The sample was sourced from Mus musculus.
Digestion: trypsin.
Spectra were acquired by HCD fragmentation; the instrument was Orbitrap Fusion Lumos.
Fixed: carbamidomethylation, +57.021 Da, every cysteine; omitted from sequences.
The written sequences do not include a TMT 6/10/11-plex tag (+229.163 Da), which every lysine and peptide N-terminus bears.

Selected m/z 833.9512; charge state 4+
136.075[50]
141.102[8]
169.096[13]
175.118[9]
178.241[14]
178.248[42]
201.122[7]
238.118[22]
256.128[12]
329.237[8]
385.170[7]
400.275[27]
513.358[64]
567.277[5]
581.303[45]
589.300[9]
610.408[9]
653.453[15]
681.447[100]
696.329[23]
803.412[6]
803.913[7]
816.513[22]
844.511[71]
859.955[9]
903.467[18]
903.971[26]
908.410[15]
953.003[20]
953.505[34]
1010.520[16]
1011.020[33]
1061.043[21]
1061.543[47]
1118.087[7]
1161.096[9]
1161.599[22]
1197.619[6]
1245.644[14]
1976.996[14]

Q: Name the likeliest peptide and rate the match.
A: VALPAYPASLTDVSLVLSELRPN[Deamidated]DSGVYR [98%]

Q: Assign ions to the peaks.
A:
- 136.075: Y immonium
- 141.102: int(PA-CO)
- 169.096: int(PA)
- 175.118: y1
- 201.122: int(SL)
- 238.118: int(PAS-H2O)
- 256.128: int(PAS)
- 329.237: b1
- 400.275: b2
- 513.358: b3
- 581.303: y5
- 589.300: y10++
- 610.408: b4
- 653.453: a5
- 681.447: b5
- 696.329: y6
- 803.412: y14++
- 803.913: y14++ isotope
- 816.513: a6
- 844.511: b6
- 859.955: y15++
- 903.467: y16++
- 903.971: y16++ isotope
- 908.410: y8
- 953.003: y17++
- 953.505: y17++ isotope
- 1010.520: y18++
- 1011.020: y18++ isotope
- 1061.043: y19++
- 1061.543: y19++ isotope
- 1161.096: y21++
- 1161.599: y21++ isotope

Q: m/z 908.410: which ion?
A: m/z 908.410 is labelled y8, which refers to the last 8 residues (PNDSGVYR), charge 1+.

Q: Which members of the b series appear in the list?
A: b1, b2, b3, b4, b5 and b6.

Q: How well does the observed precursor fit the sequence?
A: Theory gives m/z 833.9539; the error is then -3.3 ppm.

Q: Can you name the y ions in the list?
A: y1, y5, y6, y8, y10, y14, y15, y16, y17, y18, y19 and y21.